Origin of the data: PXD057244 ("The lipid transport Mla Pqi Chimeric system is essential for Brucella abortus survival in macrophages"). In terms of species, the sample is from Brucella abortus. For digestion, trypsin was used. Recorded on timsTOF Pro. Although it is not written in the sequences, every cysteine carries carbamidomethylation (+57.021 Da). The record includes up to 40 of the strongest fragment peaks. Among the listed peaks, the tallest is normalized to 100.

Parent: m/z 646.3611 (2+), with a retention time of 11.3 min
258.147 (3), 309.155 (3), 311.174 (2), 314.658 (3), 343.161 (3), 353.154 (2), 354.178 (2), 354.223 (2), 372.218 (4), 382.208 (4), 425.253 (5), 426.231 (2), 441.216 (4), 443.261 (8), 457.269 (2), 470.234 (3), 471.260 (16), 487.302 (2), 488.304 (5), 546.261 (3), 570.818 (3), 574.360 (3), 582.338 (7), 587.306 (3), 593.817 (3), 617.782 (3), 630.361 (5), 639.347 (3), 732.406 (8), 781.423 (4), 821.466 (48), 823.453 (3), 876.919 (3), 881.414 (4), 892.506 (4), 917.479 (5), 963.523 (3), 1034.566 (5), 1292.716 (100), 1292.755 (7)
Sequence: KEAAAPAAAPAPAR
Reliability: firm, 99%
Elemental formula: C56H94N18O17 | Calculated mass: 1290.7044 Da | Explained intensity: 36% | Backbone bonds with an ion: 7 of 13 | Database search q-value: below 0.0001 | Measured neutral mass: 1290.708 Da | Residues the ladder does not order: K1-E2, P6-A7, P10-R14
Fragment assignments: y(6) (582.338) | y(9) (821.466) | y(10) (892.506) | y(11) (963.523) | y(12) (1034.566) | b(2) (258.147) | b(5) (471.260) | b(7) (639.347) | b(9) (781.423) | b(3)-H2O (311.174) | b(4)-H2O (382.208) | a(5) (443.261) | int. EAAA (343.161)